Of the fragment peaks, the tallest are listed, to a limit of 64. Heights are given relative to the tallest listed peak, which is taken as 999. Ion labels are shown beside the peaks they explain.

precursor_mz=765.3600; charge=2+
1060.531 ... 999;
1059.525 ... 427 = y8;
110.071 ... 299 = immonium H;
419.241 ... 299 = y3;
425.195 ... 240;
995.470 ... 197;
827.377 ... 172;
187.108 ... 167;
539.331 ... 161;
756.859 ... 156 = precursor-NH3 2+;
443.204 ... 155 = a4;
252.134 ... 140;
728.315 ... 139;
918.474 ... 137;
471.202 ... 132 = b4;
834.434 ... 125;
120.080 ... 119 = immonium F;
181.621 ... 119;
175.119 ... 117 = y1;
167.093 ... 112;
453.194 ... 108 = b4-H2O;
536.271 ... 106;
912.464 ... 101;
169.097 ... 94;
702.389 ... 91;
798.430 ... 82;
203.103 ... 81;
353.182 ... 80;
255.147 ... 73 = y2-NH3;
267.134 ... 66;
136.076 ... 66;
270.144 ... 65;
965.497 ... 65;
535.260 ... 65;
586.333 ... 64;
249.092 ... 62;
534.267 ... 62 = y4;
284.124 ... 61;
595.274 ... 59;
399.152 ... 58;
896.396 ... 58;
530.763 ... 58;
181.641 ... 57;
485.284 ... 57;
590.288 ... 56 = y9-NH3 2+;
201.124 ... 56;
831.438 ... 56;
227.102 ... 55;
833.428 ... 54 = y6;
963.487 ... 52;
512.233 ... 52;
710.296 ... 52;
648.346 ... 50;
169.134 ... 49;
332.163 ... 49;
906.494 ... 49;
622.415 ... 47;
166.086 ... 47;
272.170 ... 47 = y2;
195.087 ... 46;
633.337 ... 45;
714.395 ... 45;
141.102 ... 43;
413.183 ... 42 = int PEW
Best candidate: EFGHPEWIDFPR [firm]
Mods: none
Theoretical neutral mass: 1528.7099 Da
Mass error: -2.9 ppm
Cleavages seen: 6 of 11
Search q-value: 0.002
Measured neutral mass: 1528.705 Da
Specificity: one end was not made by the enzyme
Residues whose order the peaks leave open: E1-H4, P5-E6, W7-I8

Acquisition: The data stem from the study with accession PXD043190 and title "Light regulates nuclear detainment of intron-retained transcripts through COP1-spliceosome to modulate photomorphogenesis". The sample comes from Arabidopsis thaliana. Sample details: genotype: DCS2 overexpression (YFP tag); treatment: immunoprecipitation bait DCS2 (YFP tag). Digestion: trypsin. Which instrument and fragmentation? Orbitrap Fusion and HCD.